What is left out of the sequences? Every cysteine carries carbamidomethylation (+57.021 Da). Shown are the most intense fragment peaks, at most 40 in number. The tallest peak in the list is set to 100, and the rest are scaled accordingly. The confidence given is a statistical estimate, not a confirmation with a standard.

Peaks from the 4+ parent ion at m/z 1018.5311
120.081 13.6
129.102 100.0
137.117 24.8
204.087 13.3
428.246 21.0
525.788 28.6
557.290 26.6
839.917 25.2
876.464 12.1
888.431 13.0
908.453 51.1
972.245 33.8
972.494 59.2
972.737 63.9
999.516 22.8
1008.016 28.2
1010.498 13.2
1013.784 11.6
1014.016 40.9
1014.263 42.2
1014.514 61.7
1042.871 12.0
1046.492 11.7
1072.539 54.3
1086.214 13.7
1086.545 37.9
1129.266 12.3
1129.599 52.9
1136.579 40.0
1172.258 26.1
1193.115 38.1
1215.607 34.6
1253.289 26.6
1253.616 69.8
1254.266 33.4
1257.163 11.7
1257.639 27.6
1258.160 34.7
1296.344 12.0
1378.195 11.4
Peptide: ALKDEEKMELQEIQLKEAKHIAEEADRKYEEVAR via the M+1 peak
Assignment confidence: 90%
Share of listed intensity explained: 61% | From protein: Tropomyosin alpha-3 chain (TPM3, P06753) | Organism: Homo sapiens | Neutral mass: 4070.095 Da (M+1 peak)
What each peak is: b4 428.246, y8^2 525.788, b5 557.290, y14^2 839.917, y7-H2O 876.464, y15^2 908.453, y32^4 972.245, y16^2 972.494, y25^3 999.516, y17^2 1008.016, prec-H2O^4 1013.784, prec-NH3^4 1014.016, prec-NH3^4 iso1 1014.263, prec-NH3^4 iso2 1014.514, y18^2 1072.539, y27^3 1086.214, y27^3 iso1 1086.545, y19^2 1136.579, y20^2 1193.115, y31^3 1253.289, y31^3 iso1 1253.616, y21^2 1257.163, y23^2 1378.195

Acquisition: The biological material was derived from Homo sapiens. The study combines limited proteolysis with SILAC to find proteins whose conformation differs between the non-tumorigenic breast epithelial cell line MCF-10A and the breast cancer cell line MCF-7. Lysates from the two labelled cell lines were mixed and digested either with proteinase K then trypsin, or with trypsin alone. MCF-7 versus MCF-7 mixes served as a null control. Conditions of this sample: strain: MCF-7; material: cell lysate; method: SILAC, Q Exactive; silac pair: MCF-7 vs MCF-7 control. For digestion, trypsin was used. The fragmentation method was HCD.